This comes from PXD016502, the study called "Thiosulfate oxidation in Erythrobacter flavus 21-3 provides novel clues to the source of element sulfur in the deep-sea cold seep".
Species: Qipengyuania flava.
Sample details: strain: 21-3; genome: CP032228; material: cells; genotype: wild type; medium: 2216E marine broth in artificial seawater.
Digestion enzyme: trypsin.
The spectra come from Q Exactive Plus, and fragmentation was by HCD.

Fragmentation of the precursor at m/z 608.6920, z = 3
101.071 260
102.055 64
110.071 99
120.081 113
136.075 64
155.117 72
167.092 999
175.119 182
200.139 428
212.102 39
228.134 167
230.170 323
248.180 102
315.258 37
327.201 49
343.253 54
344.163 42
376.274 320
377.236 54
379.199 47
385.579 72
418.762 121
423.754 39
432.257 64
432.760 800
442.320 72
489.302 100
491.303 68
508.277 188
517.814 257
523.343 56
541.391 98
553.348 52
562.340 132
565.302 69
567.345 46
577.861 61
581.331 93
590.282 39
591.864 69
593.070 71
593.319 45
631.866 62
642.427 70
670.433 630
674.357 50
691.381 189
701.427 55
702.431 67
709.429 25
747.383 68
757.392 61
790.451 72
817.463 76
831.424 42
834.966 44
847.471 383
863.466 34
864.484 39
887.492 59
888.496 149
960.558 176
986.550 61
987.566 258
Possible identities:
1. [TMT6plex]-IVVEH[Carbamidomethyl]LGVEADK[TMT6plex], fairly high, 90%
Modified residues: a TMT 6/10/11-plex tag on the N-terminus, carbamidomethylation on H5 and a TMT 6/10/11-plex tag on K12
Chemical formula: C76[13C]8H140N18[15N]2O24
Theoretical neutral mass: 1823.0558 Da
Precursor mass error: -0.9 ppm
Backbone bonds with an ion: 11 of 11
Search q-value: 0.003
From protein: Acyl carrier protein (acpP, A0A222EVL6)
Position in protein: 11-22
Taxon: Qipengyuania flava
Residues the ladder does not order: none
Annotated peaks: 376.274 = y1, 491.303 = y2, 562.340 = y3, 691.381 = y4, 790.451 = y5, 847.471 = y6, 960.558 = y7, 343.253 = b1, 442.320 = b2, 541.391 = b3, 670.433 = b4, 432.760 = b5(2+), 489.302 = b6(2+), 517.814 = b7(2+), 567.345 = b8(2+), 631.866 = b9(2+), 674.357 = y4-17, 423.754 = b5-18(2+), 315.258 = a1, 102.055 = imm(E), 110.071 = imm(H), 230.170 = tag ion